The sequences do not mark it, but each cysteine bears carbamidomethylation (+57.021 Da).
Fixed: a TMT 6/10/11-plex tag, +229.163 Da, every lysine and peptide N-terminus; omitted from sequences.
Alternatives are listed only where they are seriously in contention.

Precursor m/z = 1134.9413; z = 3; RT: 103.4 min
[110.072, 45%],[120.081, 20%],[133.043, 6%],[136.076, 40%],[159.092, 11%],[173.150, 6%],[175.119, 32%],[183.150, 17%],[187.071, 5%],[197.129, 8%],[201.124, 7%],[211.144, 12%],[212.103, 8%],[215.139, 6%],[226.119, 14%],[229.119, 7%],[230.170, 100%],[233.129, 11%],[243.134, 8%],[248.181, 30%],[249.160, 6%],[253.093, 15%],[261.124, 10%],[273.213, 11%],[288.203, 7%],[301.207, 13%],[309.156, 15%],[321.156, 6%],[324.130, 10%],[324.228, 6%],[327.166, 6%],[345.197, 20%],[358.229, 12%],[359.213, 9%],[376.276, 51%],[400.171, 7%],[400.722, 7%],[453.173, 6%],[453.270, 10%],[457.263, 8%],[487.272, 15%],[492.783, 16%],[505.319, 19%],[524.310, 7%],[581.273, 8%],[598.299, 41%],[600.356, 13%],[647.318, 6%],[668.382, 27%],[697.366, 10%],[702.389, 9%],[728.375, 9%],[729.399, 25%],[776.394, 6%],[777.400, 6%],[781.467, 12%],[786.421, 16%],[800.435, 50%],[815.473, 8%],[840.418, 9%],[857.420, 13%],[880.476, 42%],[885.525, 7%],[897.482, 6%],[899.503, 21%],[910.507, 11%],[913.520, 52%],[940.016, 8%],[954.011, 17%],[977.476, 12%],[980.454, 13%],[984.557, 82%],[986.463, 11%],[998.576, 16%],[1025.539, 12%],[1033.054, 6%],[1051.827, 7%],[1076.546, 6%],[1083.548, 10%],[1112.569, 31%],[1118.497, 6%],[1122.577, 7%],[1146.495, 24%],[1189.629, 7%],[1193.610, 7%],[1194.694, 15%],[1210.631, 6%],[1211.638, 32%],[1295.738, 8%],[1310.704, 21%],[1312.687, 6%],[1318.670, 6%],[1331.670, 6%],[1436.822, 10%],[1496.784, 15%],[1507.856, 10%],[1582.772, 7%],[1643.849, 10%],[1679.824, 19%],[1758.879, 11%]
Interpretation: QELEAIAPIIEAHDFWVVSDEIYEK
Probability correct: 99%
Other candidates: none
Chemical formula: C152[13C]8H242N32[15N]2O47
Precursor error: +6.5 ppm
Matched intensity: 59%
Bonds covered: 22 of 24
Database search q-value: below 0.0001
Protein match: Aminotransferase (Synpcc7942_2545, Q31K44)
Protein positions: 183-207
Measured neutral mass: 3401.802 Da
Stretches of unproven order: P8-I9, I10-E11
Matched peaks: [(110.07, "immonium H"), (120.08, "immonium F"), (136.08, "immonium Y"), (159.09, "immonium W"), (183.15, "internal PI-CO"), (211.14, "internal PI"), (215.14, "internal EL-CO"), (230.17, "intact tag"), (243.13, "internal EL"), (253.09, "internal HD"), (324.13, "internal AHD"), (324.23, "internal PII"), (358.23, "b1+"), (376.28, "y1+"), (453.17, "internal EAHD"), (453.27, "internal PIIE"), (487.27, "b2+"), (505.32, "y2+"), (524.31, "internal PIIEA"), (600.36, "b3+"), (668.38, "y3+"), (729.40, "b4+"), (781.47, "y4+"), (800.44, "b5+"), (880.48, "b14++"), (885.53, "a6+"), (910.51, "y5+"), (913.52, "b6+"), (954.01, "b15++"), (984.56, "b7+"), (1025.54, "y6+"), (1112.57, "y7+"), (1189.63, "b19++"), (1194.69, "b9+"), (1211.64, "y8+"), (1310.70, "y9+"), (1436.82, "b11+"), (1496.78, "y10+"), (1507.86, "b12+"), (1643.85, "y11+"), (1758.88, "y12+")]

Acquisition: The sample was obtained from Synechococcus elongatus PCC 7942 = FACHB-805. Conditions of this sample: strain: PCC 7942; method: TMT labelling, nanoLC-MS/MS Q Exactive HF-X, HCD DDA; mixed conditions: uninduced, 2 h induced, 4 h induced degron system (3 replicates each). Proteins were cut into peptides with trypsin.